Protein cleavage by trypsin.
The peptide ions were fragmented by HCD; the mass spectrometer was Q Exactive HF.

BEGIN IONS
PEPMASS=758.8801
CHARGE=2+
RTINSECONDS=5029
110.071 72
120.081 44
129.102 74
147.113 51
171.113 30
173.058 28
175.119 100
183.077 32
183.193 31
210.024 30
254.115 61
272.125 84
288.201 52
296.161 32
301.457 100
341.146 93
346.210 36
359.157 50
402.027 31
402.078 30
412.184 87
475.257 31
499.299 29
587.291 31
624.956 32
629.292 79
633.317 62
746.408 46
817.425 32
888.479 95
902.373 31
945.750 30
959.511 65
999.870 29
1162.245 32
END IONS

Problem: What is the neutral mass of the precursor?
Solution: The calculation (m/z − 1.00728) × 2 returns 1515.746 Da.

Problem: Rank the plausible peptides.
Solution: [Acetyl]-ASASAQAAALSAEQAK (0.99)

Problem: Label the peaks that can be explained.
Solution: y1-H2O (129.102), y1 (147.113), b2-H2O (183.077), b3-H2O (254.115), b3 (272.125), b4-H2O (341.146), y3 (346.210), b4 (359.157), b5-H2O (412.184), y4 (475.257), b7 (629.292), y6 (633.317), y7 (746.408), y9 (888.479), y10 (959.511)

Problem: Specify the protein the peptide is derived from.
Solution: Protein C10 (C5H12orf57, A0A4X1V0R3), residues 2 to 17.

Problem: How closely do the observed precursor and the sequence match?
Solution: Calculation gives m/z 758.8837, hence an error of -4.8 ppm.

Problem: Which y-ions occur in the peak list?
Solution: y1, y3, y4, y6, y7, y9 and y10.